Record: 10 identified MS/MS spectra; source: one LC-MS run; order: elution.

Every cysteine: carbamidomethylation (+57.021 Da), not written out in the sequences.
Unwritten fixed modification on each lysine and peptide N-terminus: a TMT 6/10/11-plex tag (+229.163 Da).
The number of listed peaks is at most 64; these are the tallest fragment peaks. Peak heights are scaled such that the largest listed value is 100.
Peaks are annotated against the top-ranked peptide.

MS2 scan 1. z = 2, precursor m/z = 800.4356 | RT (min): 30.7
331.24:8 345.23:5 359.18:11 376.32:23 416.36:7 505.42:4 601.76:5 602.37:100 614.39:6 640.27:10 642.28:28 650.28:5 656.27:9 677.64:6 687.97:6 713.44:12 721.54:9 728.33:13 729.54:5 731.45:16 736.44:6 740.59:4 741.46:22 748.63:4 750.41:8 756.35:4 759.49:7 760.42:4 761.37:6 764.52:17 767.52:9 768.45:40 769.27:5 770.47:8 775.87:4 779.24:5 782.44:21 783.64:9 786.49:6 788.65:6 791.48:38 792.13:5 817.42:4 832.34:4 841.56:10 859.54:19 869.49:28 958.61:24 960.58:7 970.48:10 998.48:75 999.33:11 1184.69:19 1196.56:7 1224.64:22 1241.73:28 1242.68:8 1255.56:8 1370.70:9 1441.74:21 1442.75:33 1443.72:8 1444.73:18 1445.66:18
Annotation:
- 376.32: y1 +K
- 505.42: y2 +E
- 602.37: y3 +P
- 731.45: y4 +E
- 859.54: y5 +Q
- 958.61: y6 +V
- 1184.69: y8 +PE
- 1241.73: y9 +G
- 359.18: b1 +E
- 416.36: b2 +G
- 642.28: b4 +PE
- 741.46: b5 +V
- 869.49: b6 +Q
- 998.48: b7 +E
- 1224.64: b9 +PE
- 331.24: a1
- 614.39: a4
- 1196.56: a9
- 713.44: y4-H2O or a5
- 841.56: y5-H2O or a6
- 791.48: precursor-H2O 2+
- 999.33: b7 13C
- 1242.68: y9 13C
Proposed sequence: EGPEVQEPEK
Probability correct: 0.99

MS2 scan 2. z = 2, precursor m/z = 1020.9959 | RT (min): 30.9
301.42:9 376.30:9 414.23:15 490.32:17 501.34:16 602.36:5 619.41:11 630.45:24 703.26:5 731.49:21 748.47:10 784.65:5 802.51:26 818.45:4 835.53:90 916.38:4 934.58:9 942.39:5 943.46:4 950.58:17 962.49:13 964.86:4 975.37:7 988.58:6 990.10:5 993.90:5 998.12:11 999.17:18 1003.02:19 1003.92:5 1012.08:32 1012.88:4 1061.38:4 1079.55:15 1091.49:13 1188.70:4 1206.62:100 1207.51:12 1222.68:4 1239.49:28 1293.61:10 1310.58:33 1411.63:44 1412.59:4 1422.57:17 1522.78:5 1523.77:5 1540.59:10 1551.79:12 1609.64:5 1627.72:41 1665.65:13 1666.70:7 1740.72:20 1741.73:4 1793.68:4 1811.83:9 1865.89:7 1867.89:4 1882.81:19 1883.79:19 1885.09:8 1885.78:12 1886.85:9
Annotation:
- 376.30: y1 +K
- 490.32: y2 +N
- 619.41: y3 +E
- 748.47: y4 +E
- 835.53: y5 +S
- 950.58: y6 +D
- 1079.55: y7 +E
- 1239.49: y8 +C
- 1310.58: y9 +A
- 1411.63: y10 +T
- 1540.59: y11 +E
- 1627.72: y12 +S
- 1740.72: y13 +L
- 301.42: b1 +A
- 414.23: b2 +L
- 501.34: b3 +S
- 630.45: b4 +E
- 731.49: b5 +T
- 802.51: b6 +A
- 962.49: b7 +C
- 1091.49: b8 +E
- 1206.62: b9 +D
- 1293.61: b10 +S
- 1422.57: b11 +E
- 1551.79: b12 +E
- 1665.65: b13 +N
- 818.45: y5-NH3
- 1061.38: y7-H2O
- 1222.68: y8-NH3
- 1522.78: y11-H2O
- 1609.64: y12-H2O
- 784.65: b6-H2O
- 1188.70: b9-H2O
- 703.26: a5
- 934.58: a7
- 1012.08: precursor-H2O 2+
- 1207.51: b9 13C
- 1412.59: y10 13C
- 1523.77: y11-H2O 13C
- 1666.70: b13 13C
- 1741.73: y13 13C
Proposed sequence: ALSETACEDSEENK
Probability correct: 0.99

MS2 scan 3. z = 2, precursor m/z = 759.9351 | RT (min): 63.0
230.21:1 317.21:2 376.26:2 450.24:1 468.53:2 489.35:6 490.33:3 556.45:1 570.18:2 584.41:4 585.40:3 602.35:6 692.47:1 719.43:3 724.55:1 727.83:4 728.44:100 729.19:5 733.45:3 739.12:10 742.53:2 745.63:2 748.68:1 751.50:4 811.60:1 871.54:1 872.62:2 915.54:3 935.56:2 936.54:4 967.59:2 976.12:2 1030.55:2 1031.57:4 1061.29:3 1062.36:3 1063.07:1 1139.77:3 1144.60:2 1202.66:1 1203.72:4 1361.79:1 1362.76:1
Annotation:
- 376.26: y1 +K
- 489.35: y2 +L
- 935.56: y6
- 317.21: b1 +S
- 584.41: b4 +PGL
- 915.54: b7 +PM[Oxidation]S
- 1031.57: y7-NH3
Proposed sequence: SPGLPM[Oxidation]SDLK
Probability correct: 0.90

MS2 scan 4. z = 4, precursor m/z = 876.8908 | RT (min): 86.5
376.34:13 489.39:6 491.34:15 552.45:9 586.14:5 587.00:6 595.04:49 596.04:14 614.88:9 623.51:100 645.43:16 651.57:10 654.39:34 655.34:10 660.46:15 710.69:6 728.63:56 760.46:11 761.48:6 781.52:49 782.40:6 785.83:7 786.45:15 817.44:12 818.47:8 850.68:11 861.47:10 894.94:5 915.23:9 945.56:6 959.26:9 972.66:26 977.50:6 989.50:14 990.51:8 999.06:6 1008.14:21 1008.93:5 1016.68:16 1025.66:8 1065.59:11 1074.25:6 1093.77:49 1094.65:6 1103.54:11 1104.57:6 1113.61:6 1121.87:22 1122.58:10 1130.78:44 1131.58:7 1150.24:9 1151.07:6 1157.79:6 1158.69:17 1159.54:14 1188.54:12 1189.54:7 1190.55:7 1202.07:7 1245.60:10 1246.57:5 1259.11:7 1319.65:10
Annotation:
- 376.34: y1 +K
- 491.34: y2 +D
- 654.39: y3 +Y
- 817.44: y4 +Y
- 977.50: y5 +C
- 1188.54: y7 +PN
- 595.04: y7 2+
- 1245.60: y8 +G
- 623.51: y8 2+
- 728.63: y10 2+ +PL
- 785.83: y11 2+ +D
- 850.68: y12 2+ +E
- 915.23: y13 2+ +E
- 972.66: y14 2+ +D
- 1008.14: y15 2+ +A
- 1093.77: y17 2+ +GN
- 645.43: b5
- 760.46: b6 +D
- 861.47: b7 +T
- 989.50: b8 +Q
- 1103.54: b9 +N
- 552.45: b9 2+
- 1319.65: b11 +SE
- 660.46: b11 2+
- 781.52: b14 2+ +GNA
- 1025.66: b18 2+
- 1130.78: b20 2+ +PL
- 999.06: y15-H2O 2+
- 1016.68: b18-H2O 2+
- 1150.24: b21-H2O 2+
- 655.34: y3 13C
- 761.48: b6 13C
- 818.47: y4 13C
- 990.51: b8 13C
- 1104.57: b9 13C
- 1189.54: y7 13C
- 1246.57: y8 13C
Proposed sequence: GDSGVDTQNSEGNADEEDPLGPNCYYDK
Probability correct: 0.99

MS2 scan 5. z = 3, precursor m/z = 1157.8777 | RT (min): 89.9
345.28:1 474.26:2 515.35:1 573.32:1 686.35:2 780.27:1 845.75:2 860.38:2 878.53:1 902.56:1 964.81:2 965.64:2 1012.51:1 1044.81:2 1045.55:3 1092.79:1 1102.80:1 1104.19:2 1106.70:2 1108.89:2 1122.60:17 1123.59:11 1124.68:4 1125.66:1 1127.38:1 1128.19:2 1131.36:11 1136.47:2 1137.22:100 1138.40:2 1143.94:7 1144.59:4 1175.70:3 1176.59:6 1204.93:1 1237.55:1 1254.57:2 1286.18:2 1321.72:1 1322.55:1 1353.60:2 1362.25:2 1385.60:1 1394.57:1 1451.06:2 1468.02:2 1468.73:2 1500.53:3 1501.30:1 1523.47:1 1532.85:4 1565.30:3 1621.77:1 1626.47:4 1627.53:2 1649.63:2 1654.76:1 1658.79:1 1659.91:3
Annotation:
- 1122.60: y10
- 1175.70: b20 2+
- 1123.59: y10 13C
Proposed sequence: DEGATGLRPSGTVSCPICM[Oxidation]DGYSEIVQNGR
Probability correct: 0.90

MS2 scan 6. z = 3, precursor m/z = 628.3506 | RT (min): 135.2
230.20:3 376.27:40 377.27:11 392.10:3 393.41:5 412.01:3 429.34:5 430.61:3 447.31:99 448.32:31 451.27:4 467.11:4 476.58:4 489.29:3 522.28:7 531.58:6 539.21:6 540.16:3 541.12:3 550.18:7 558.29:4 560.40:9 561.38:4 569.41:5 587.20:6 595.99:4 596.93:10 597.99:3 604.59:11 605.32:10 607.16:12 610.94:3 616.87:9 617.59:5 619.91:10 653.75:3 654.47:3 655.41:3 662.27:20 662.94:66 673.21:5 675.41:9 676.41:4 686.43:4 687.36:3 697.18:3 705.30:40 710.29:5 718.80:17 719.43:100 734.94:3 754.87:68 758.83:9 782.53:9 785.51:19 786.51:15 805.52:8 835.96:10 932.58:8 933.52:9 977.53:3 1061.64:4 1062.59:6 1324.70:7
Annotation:
- 376.27: y1 +K
- 447.31: y2 +A
- 560.40: y3 +I
- 675.41: y4 +D
- 558.29: b3 +TIN
- 686.43: b4 +Q
- 785.51: b5 +V
- 932.58: b6 +F
- 1061.64: b7 +E
- 604.59: b8 2+ +M[Oxidation]
- 662.27: b9 2+ +D
- 718.80: b10 2+ +I
- 754.87: b11 2+ +A
- 429.34: y2-H2O
- 805.52: y5-NH3
- 933.52: y6-H2O
- 522.28: b7-H2O 2+
- 595.99: b8-H2O 2+
- 377.27: y1 13C
- 448.32: y2 13C
- 561.38: y3 13C
- 676.41: y4 13C
Proposed sequence: TINQVFEM[Oxidation]DIAK
Probability correct: 0.99

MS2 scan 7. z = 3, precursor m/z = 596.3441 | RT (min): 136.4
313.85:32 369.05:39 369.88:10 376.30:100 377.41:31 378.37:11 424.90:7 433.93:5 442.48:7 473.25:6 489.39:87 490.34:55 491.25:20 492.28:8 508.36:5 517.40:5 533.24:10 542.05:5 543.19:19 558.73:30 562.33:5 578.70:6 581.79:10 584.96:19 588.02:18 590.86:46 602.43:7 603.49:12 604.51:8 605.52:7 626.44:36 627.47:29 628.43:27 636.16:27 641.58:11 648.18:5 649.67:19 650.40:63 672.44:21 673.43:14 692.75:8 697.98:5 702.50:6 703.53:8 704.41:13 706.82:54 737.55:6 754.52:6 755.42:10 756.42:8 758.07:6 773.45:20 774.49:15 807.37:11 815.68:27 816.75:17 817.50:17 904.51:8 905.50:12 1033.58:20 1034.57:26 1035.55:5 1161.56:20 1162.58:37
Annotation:
- 376.30: y1 +K
- 489.39: y2 +L
- 626.44: y3 +H
- 313.85: y3 2+
- 754.52: y4 +Q
- 442.48: y5 2+ +E
- 558.73: y7 2+ +TM
- 672.44: b4
- 773.45: b5 +T
- 904.51: b6 +M
- 1033.58: b7 +E
- 517.40: b7 2+
- 1161.56: b8 +Q
- 581.79: b8 2+
- 706.82: b10 2+ +HL
- 737.55: y4-NH3
- 755.42: b5-H2O
- 377.41: y1 13C
Proposed sequence: SIIETMEQHLK
Probability correct: 0.99

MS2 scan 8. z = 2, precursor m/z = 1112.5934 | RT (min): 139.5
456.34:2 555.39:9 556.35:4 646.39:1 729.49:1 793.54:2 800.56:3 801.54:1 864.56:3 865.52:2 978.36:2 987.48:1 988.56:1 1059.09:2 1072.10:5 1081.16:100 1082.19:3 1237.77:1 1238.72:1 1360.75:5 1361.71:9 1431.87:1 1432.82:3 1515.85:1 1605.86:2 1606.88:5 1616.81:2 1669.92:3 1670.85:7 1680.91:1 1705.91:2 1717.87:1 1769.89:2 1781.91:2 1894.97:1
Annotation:
- 456.34: y4
- 555.39: y5 +V
- 1360.75: y12
- 864.56: b6
- 1237.77: b9 +PYL
- 1669.92: b13
- 556.35: y5 13C
- 865.52: b6 13C
Proposed sequence: TLTTM[Oxidation]APYLSTEDVPLAR
Probability correct: 0.90

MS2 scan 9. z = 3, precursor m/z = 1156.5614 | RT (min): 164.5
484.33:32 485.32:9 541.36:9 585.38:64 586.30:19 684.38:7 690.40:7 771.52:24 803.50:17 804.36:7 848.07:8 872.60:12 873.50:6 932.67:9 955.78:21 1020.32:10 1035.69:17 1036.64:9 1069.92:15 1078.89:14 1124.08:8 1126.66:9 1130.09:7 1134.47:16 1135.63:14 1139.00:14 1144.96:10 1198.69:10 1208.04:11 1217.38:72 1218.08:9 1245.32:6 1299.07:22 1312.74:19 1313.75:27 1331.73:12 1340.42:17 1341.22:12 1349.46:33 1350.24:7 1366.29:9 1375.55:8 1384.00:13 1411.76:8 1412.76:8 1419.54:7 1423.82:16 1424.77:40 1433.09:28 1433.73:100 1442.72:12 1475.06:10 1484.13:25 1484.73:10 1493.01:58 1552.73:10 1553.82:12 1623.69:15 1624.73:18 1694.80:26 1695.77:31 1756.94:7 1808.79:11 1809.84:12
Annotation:
- 484.33: y4
- 585.38: y5 +T
- 684.38: y6 +V
- 771.52: y7 +S
- 872.60: y8 +T
- 1035.69: y9 +Y
- 1198.69: y10 +Y
- 1312.74: y11 +N
- 1411.76: y12 +V
- 690.40: b4
- 803.50: b5 +I
- 932.67: b6 +E
- 1423.82: b10
- 1552.73: b11 +E
- 1623.69: b12 +A
- 1694.80: b13 +A
- 848.07: b13 2+
- 1808.79: b14 +N
- 955.78: b15 2+ +T
- 1217.38: b19 2+
- 1299.07: b20 2+ +Y
- 1349.46: b21 2+ +T
- 1493.01: b24 2+ +SVT
- 1756.94: y15-NH3
- 1553.82: y27-H2O 2+
- 1126.66: b18-H2O 2+
- 1208.04: b19-H2O 2+
- 485.32: y4 13C
- 586.30: y5 13C
- 804.36: b5 13C
- 873.50: y8 13C
- 1036.64: y9 13C
- 1412.76: y12 13C
- 1624.73: b12 13C
- 1695.77: b13 13C
- 1809.84: b14 13C
Proposed sequence: NQAFIEM[Oxidation]NTEEAANTM[Oxidation]VNYYTSVTPVLR
Probability correct: 0.99

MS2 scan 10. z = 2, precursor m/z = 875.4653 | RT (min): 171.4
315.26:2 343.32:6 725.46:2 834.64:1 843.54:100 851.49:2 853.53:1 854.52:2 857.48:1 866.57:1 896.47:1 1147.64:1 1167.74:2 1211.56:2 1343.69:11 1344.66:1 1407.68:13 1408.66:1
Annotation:
- 1407.68: y11
- 343.32: b1 +L
- 725.46: b4 +PVW
- 854.52: b5 +E
- 1167.74: b8 +TIV
- 315.26: a1
- 1408.66: y11 13C
Proposed sequence: LPVWETIVCTM[Oxidation]R
Probability correct: 0.90

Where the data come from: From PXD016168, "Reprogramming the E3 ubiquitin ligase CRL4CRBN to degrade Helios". Sampled organism(s): Homo sapiens. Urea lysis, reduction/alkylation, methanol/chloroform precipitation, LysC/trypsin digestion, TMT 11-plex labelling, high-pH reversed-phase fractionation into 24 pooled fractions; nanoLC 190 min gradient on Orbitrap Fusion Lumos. Sample conditions: run type: fraction series; strain: Jurkat; material: cells; health: T-cell acute lymphoblastic leukemia cell line; time: 4 hours; tmt channels: vehicle (DMSO) x3, ALV1 1 µM, ALV2 1 µM; fraction: 9. The proteins underwent trypsin digestion. Precursors were fragmented using CID; instrument: Orbitrap Fusion Lumos. Low-resolution MS/MS; allow 0.5 m/z on fragment masses.